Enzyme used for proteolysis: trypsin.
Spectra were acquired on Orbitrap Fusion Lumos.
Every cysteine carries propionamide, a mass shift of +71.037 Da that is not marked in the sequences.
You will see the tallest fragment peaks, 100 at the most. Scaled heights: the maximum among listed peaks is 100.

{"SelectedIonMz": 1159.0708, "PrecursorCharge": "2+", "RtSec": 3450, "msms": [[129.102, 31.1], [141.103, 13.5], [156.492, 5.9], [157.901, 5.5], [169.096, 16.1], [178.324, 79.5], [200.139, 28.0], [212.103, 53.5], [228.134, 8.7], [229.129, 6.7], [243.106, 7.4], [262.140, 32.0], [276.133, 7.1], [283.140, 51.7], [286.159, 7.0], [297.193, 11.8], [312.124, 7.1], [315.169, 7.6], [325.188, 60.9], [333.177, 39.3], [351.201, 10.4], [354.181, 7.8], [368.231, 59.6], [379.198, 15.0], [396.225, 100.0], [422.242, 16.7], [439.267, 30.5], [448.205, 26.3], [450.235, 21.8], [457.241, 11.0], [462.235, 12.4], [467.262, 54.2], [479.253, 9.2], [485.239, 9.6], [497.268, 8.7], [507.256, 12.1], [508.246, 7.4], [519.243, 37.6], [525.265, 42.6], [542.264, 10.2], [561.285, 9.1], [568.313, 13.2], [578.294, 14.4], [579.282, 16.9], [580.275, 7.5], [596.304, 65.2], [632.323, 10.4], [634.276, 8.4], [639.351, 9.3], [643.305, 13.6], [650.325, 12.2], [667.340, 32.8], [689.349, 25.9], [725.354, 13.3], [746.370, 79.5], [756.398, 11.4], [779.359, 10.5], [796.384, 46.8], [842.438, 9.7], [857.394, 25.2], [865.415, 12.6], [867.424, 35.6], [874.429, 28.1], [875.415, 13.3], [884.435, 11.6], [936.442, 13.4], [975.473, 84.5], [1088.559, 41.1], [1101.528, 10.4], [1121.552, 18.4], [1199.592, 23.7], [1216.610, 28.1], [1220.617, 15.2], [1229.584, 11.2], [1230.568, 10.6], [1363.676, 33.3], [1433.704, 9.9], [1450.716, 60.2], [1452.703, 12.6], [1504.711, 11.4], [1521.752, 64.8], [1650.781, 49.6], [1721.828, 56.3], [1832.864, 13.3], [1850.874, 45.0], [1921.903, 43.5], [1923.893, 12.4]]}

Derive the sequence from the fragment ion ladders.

Precursor m/z 1159.0708 at 2+ works out to 2316.127 Da neutral mass.

y series read C-terminus first; origin at water plus a proton (19.018):
y2 262.140: +243.122 = a gap that could be D + K, or R + S
y3 333.177: +71.037 = A
y4 448.205: +115.028 = D
y5 519.243: +71.038 = A
y6 632.323: +113.080 = L/I
y7 689.349: +57.026 = G
y8 746.370: +57.021 = G
y9 874.429: +128.059 = Q
y10 975.473: +101.044 = T
y11 1088.559: +113.086 = L/I
y12 1216.610: +128.051 = Q
y13 1363.676: +147.066 = F
y14 1450.716: +87.040 = S
y15 1521.752: +71.036 = A
y16 1650.781: +129.029 = E
y17 1721.828: +71.047 = A
y18 1850.874: +129.046 = E
y19 1921.903: +71.029 = A
Last y ion to MH+: 395.23 = a gap, not read here

The b ions, taken from the N-terminus, build up from a proton (1.007):
b2 169.096: +168.089 = a gap that could be A + P
b3 283.140: +114.044 = N
b4 396.225: +113.085 = L/I
b5 467.262: +71.037 = A
b6 596.304: +129.042 = E
b7 667.340: +71.036 = A
b8 796.384: +129.044 = E
b9 867.424: +71.040 = A
b11 1101.528: +234.104 = a gap that could be A + Y, or F + S, or H + P
b12 1229.584: +128.056 = Q

That gives [168.089]NLAEAEASFQLTQGGLADA[243.122]; these steps do not settle the rest. L is written for L/I.

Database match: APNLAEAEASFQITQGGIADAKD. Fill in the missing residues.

The gap of 168.089 is AP, calculated 168.090.
The gap of 243.122 is KD, calculated 243.122.
Calculated mass 2316.123 Da; observed 2316.127 Da.

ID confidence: almost certain
Peaks accounted for: 141.103 (a2); 169.096 (b2); 200.139 (int. AK); 212.103 (int. PN); 228.134 (int. NL); 262.140 (y2); 276.133 (int. FQ); 283.140 (b3); 315.169 (y3-H2O); 325.188 (int. PNL); 333.177 (y3); 368.231 (a4); 379.198 (b4-NH3); 396.225 (b4); 439.267 (a5); 448.205 (y4); 450.235 (b5-NH3); 467.262 (b5); 519.243 (y5); 525.265 (int. PNLAE); 568.313 (a6); 578.294 (b6-H2O); 579.282 (b6-NH3); 596.304 (b6); 632.323 (y6); 667.340 (b7); 689.349 (y7); 746.370 (y8); 779.359 (b8-NH3); 796.384 (b8); 857.394 (y9-NH3); 867.424 (b9); 874.429 (y9); 936.442 (b10-H2O); 975.473 (y10); 1088.559 (y11); 1101.528 (b11); 1199.592 (y12-NH3); 1216.610 (y12); 1229.584 (b12); 1363.676 (y13); 1433.704 (y14-NH3); 1450.716 (y14); 1504.711 (y15-NH3); 1521.752 (y15); 1650.781 (y16); 1721.828 (y17); 1832.864 (y18-H2O); 1850.874 (y18); 1921.903 (y19)